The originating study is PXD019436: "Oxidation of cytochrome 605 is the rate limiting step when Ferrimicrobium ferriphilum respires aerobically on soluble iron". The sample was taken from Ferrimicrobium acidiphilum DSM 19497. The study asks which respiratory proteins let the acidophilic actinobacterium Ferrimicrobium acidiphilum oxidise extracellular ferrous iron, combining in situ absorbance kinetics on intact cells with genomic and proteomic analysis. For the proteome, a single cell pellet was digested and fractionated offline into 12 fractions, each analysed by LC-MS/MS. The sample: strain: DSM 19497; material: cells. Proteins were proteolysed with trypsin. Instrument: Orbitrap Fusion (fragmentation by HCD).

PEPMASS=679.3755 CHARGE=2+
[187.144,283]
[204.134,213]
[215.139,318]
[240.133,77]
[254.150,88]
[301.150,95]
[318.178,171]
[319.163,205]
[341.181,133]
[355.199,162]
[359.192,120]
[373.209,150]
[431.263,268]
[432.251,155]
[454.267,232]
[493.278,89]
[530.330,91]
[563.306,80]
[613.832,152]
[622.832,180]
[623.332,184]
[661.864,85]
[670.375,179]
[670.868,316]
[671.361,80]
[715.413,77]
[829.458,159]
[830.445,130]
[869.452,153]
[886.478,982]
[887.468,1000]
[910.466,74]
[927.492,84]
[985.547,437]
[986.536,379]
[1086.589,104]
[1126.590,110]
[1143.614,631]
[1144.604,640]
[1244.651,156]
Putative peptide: ITGTVGNNAVLNGK
Confidence in the match: firm, 99%
Modifications: none
Chemical formula: C57H100N18O20
Calculated monoisotopic mass: 1356.7361 Da
Precursor error: +0.2 ppm
Matched intensity: 69%
Cleavages seen: 11 of 13
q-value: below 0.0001
Taxon: Ferrimicrobium acidiphilum
Labelled peaks: 886.48 is y9 | 1143.61 is y12 | 985.55 is y10 | 215.14 is b2 | 670.87 is precursor-NH3²⁺ | 187.14 is a2 | 431.26 is y4 | 454.27 is b5-H2O | 204.13 is y2 | 623.33 is y13²⁺ iso1 | 622.83 is y13²⁺ | 670.38 is precursor-H2O²⁺ | 318.18 is y3 | 355.20 is b4-H2O | 829.46 is y8 | 1244.65 is y13 | 869.45 is y9-NH3 | 613.83 is y13-H2O²⁺ | 373.21 is b4 | 359.19 is int(TGTV) | 1126.59 is y12-NH3 | 1086.59 is y11 | 301.15 is y3-NH3 | 530.33 is y5 | 493.28 is y10²⁺ | 254.15 is b3-H2O | 927.49 is b10 | 563.31 is y12-H2O²⁺ | 715.41 is y7 | 910.47 is b10-NH3